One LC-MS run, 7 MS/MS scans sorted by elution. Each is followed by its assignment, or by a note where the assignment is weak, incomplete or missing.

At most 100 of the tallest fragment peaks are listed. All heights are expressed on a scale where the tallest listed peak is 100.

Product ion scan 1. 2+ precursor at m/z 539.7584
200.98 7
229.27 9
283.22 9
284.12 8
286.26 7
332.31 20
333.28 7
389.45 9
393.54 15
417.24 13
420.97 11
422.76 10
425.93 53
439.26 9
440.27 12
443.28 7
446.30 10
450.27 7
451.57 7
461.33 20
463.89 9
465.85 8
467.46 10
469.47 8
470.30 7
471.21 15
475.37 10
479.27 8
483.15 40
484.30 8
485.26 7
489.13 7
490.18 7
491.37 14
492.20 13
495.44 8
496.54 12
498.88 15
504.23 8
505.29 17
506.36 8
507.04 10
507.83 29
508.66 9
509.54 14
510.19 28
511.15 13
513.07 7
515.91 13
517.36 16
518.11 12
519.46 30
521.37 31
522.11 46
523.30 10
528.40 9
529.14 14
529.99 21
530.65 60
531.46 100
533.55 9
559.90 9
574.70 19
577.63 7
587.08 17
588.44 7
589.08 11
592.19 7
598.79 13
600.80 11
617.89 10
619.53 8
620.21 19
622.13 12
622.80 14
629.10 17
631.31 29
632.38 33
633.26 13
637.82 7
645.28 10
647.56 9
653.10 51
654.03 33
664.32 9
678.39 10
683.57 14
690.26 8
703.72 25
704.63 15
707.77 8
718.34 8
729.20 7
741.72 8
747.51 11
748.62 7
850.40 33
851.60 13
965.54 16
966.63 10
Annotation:
y3 +GQK 332.31
y4 +E 461.33
y7 +M[Oxidation]EL 850.40
y7(2+) 425.93
y8 +D 965.54
y8(2+) 483.15
b2 +LD 229.27
b4 +M[Oxidation]E 505.29
b6 +LE 747.51
y4-H2O 443.28
p-H2O(2+) 530.65
b6 iso1 748.62
y8 iso1 966.63
Proposed sequence: LDM[Oxidation]ELEGQK - almost certain, 99%
Molecular formula: C44H75N11O18S | Calculated mass: 1077.5012 Da | Error: +0.9 ppm | Bond coverage: 5 of 8 | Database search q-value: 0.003 | Protein: GH08712p (Snr1, Q24090) | Residues: 175-183

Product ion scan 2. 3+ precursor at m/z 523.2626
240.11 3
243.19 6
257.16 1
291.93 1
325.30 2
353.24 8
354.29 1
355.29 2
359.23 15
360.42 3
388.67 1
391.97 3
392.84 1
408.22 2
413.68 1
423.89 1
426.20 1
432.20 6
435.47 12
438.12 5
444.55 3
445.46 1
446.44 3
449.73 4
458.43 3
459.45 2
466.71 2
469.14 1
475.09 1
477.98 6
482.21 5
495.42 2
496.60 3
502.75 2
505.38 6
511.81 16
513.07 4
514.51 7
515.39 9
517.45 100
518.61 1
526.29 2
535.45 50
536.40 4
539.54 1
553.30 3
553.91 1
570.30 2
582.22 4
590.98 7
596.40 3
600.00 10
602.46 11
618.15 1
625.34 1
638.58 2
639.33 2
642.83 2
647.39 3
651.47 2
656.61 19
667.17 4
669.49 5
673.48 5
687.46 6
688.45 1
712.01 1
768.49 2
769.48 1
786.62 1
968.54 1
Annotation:
y8(2+) 391.97
y10(2+) +GD 477.98
y11(2+) +N[Deamidated] 535.45
y12(2+) +E 600.00
y13(2+) +L 656.61
b2-NH3 240.11
b3-NH3 353.24
b4-NH3 482.21
p-H2O(3+) 517.45
b3-NH3 iso1 354.29
Proposed sequence: QQLEN[Deamidated]GDSLHGAVAK - highly likely, 85%
Molecular formula: C65H106N20O25 | Calculated mass: 1566.7638 Da | Error: +1.4 ppm | Bond coverage: 5 of 14 | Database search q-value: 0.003 | Protein: Jumonji, AT rich interactive domain protein 2 (Jarid2, Q9VT00) | Residues: 440-454

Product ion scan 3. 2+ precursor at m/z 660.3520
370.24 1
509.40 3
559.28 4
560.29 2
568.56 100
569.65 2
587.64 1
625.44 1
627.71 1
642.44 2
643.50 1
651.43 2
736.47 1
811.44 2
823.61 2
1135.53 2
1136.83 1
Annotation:
y4 509.40
y8 823.61
y12(2+) 568.56
b10 811.44
y12-H2O(2+) 559.28
p-H2O(2+) 651.43
Proposed sequence: ALPGSASGAVSFQK - highly likely, 90%
Molecular formula: C58H94N16O19 | Calculated mass: 1318.6881 Da | Error: +1.0 ppm | Bond coverage: 3 of 13 | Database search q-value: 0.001 | Protein: Jumonji, AT rich interactive domain protein 2 (Jarid2, Q9VT00) | Residues: 925-938

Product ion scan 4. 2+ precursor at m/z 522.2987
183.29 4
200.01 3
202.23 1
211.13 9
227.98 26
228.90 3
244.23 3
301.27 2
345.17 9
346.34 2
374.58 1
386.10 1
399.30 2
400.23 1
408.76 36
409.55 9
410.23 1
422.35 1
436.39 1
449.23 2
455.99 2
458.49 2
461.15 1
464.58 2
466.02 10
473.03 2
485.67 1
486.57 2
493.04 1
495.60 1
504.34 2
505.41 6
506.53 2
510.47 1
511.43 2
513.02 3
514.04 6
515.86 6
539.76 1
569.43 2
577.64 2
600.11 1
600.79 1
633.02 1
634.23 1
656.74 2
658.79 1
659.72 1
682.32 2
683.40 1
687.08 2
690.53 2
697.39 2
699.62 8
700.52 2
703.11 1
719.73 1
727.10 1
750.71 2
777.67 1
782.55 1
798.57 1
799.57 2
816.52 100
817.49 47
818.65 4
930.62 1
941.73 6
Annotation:
y2 +PK 244.23
y3 +T 345.17
y4 +L 458.49
y7 +PNF 816.52
y7(2+) 408.76
y8(2+) +N 466.02
b2 +IN 227.98
b6 699.62
b2-NH3 211.13
b5-NH3 569.43
b6 iso1 700.52
y7 iso1 817.49
Proposed sequence: INPNFLTPK - almost certain, 99%
Molecular formula: C49H78N12O13 | Calculated mass: 1042.5811 Da | Error: +1.6 ppm | Bond coverage: 5 of 8 | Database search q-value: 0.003 | Protein: Jumonji, AT rich interactive domain protein 2 (Jarid2, Q9VT00) | Residues: 1004-1012

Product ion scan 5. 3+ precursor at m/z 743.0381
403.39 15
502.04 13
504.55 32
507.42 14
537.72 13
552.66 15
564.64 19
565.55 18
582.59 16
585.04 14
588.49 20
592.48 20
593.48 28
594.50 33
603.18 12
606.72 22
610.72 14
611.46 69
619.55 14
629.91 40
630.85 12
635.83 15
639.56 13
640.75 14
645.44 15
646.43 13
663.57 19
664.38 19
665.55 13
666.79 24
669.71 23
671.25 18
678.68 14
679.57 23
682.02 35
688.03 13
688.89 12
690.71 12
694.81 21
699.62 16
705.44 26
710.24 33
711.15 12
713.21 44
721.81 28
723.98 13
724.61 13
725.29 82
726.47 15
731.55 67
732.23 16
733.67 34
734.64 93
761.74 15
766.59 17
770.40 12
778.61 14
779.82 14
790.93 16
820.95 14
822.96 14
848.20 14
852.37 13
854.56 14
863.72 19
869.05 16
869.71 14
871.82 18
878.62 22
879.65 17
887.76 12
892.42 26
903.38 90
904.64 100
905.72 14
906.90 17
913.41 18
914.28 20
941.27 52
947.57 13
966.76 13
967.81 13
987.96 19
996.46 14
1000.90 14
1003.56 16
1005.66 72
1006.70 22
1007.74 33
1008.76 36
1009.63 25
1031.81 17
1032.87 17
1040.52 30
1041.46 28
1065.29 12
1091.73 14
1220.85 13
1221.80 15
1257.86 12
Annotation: none made
Proposed sequence: unidentified

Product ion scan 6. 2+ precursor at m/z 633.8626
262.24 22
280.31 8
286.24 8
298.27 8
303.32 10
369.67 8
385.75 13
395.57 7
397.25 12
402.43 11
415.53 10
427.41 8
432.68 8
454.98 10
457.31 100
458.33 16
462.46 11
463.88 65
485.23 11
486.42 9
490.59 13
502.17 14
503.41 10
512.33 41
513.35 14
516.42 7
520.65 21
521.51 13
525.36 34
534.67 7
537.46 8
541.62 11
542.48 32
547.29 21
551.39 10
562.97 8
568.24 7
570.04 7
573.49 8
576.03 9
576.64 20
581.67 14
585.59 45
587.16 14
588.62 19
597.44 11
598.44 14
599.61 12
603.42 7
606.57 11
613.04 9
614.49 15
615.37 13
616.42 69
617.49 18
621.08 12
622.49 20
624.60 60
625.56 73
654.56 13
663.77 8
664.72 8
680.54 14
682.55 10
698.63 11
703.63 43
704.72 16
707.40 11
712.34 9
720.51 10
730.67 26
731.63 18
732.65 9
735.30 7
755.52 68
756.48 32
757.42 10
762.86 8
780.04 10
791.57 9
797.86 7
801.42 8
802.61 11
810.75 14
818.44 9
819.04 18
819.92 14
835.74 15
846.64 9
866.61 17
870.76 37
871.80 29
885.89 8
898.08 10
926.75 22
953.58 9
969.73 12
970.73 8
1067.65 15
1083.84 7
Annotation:
y2 +QR 303.32
y4 +PG 457.31
y6 +LK 698.63
y7 +G 755.52
y9 +VD 969.73
b3 +PSL 298.27
b4 +V 397.25
b5 +D 512.33
y2-NH3 286.24
b3-H2O 280.31
y11(2+) or y5 585.59
p-H2O(2+) 624.60
y4 iso1 458.33
b5 iso1 513.35
y7 iso1 756.48
y9 iso1 970.73
Proposed sequence: PSLVDGLKPGQR - almost certain, 99%
Molecular formula: C55H95N17O17 | Calculated mass: 1265.7092 Da | Error: +1.2 ppm | Bond coverage: 6 of 11 | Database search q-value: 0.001 | Protein: DNA topoisomerase 2 (Top2, P15348) | Residues: 696-707

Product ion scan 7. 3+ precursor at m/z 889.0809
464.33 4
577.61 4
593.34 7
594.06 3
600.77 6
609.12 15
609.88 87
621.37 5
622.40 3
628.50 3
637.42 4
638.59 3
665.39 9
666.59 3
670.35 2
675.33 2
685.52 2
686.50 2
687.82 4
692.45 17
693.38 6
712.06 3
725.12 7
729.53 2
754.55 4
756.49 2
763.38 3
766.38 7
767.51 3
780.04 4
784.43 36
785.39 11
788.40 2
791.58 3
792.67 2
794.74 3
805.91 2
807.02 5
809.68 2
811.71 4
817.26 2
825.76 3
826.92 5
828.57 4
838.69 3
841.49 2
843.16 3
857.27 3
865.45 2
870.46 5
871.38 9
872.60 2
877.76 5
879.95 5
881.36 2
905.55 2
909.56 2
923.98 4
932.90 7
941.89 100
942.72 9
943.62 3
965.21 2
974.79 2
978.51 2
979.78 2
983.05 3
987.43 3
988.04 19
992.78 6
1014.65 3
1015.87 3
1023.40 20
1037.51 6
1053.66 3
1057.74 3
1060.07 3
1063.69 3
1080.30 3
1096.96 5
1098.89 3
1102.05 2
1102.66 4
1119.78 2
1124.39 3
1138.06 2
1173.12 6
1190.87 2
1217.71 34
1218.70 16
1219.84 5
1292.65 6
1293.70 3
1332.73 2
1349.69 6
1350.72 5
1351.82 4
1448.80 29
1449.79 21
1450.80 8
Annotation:
y4 464.33
y5 +E 593.34
y6 +V 692.45
y7 +V 791.58
y8 +N 905.55
y10 +AS 1063.69
y12 +PG 1217.71
y17(2+) 807.02
y20(2+) +PN[Deamidated]G 941.89
y21(2+) +Y 1023.40
b6 621.37
b7 +Y 784.43
b13 1292.65
b14 +G 1349.69
b15 +V 1448.80
y11-H2O 1102.66
b7-H2O 766.38
b6 iso1 622.40
y6 iso1 693.38
b7-H2O iso1 767.51
b7 iso1 785.39
y12 iso1 1218.70
b13 iso1 1293.70
b14 iso1 1350.72
b15 iso1 1449.79
Proposed sequence: SGDVDFYPN[Deamidated]GPAAGVPGASNVVEAAM[Oxidation]R - highly likely, 95%
Molecular formula: C114H173N31O41S | Calculated mass: 2664.2126 Da | Error: +3.1 ppm | Bond coverage: 12 of 26 | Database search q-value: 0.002 | Protein: Vitellogenin-1 (Yp1, P02843) | Residues: 322-348

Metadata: The sample was prepared from Drosophila melanogaster. Conditions of this sample: material: embryo nuclear extract; time: 12 to 24 h embryos; treatment: bait Jarid2; genotype: BioTAP-tagged transgenic line; method: BioTAP-XL affinity purification. Protease used: trypsin. Dissociation method: CID. The fragment scans are low resolution (about ±0.5 m/z).